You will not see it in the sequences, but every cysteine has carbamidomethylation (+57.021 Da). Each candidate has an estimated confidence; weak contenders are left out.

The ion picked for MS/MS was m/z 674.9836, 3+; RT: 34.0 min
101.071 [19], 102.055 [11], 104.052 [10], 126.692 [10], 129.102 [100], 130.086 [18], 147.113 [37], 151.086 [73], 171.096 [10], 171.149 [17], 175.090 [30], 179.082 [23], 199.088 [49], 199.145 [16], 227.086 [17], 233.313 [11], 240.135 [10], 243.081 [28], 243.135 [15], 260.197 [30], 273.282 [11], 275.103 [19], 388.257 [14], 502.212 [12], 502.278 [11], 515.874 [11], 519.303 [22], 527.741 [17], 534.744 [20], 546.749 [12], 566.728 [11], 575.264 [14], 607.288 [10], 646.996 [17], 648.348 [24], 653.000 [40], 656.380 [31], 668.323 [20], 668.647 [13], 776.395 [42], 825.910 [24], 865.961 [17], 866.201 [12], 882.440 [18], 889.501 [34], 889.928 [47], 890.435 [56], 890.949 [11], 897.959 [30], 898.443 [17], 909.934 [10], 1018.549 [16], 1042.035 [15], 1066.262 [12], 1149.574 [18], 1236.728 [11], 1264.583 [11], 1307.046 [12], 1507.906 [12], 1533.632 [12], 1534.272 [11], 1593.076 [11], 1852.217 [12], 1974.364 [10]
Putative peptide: (ac)-AMKDEEKMEIQEMQLK (50%); or (ac)-AMKDEEKMELQEMQLK (50%)
Observed mass: 2021.929 Da
Ions assigned, assuming the first:
101.071 [19] (imm. Q), 102.055 [11] (imm. E), 104.052 [10] (imm. M), 126.692 [10] (unknown), 129.102 [100] (y1-18), 130.086 [18] (y1-17), 147.113 [37] (y1), 151.086 [73] (unknown), 171.096 [10] (unknown), 171.149 [17] (unknown), 175.090 [30] (unknown), 179.082 [23] (unknown), 199.088 [49] (unknown), 199.145 [16] (unknown), 227.086 [17] (b2-18), 233.313 [11] (unknown), 240.135 [10] (unknown), 243.081 [28] (unknown), 243.135 [15] (unknown), 260.197 [30] (y2), 273.282 [11] (unknown), 275.103 [19] (unknown), 388.257 [14] (y3), 502.212 [12] (unknown), 502.278 [11] (y4-17), 515.874 [11] (unknown), 519.303 [22] (y4), 527.741 [17] (unknown), 534.744 [20] (unknown), 546.749 [12] (unknown), 566.728 [11] (unknown), 575.264 [14] (unknown), 607.288 [10] (unknown), 646.996 [17] (unknown), 648.348 [24] (y5), 653.000 [40] (unknown), 656.380 [31] (unknown), 668.323 [20] (unknown), 668.647 [13] (unknown), 776.395 [42] (y6), 825.910 [24] (unknown), 865.961 [17] (unknown), 866.201 [12] (unknown), 882.440 [18] (unknown), 889.501 [34] (unknown), 889.928 [47] (y14(2+)), 890.435 [56] (y14(2+) isotope), 890.949 [11] (unknown), 897.959 [30] (unknown), 898.443 [17] (unknown), 909.934 [10] (unknown), 1018.549 [16] (unknown), 1042.035 [15] (unknown), 1066.262 [12] (unknown), 1149.574 [18] (y9), 1236.728 [11] (unknown), 1264.583 [11] (unknown), 1307.046 [12] (unknown), 1507.906 [12] (unknown), 1533.632 [12] (unknown), 1534.272 [11] (unknown), 1593.076 [11] (unknown), 1852.217 [12] (unknown), 1974.364 [10] (unknown)

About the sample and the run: The analysed material came from Homo sapiens. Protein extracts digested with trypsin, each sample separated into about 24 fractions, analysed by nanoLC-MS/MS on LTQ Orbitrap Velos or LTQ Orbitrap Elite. Cleavage enzyme: trypsin. Note that fragmentation was by HCD.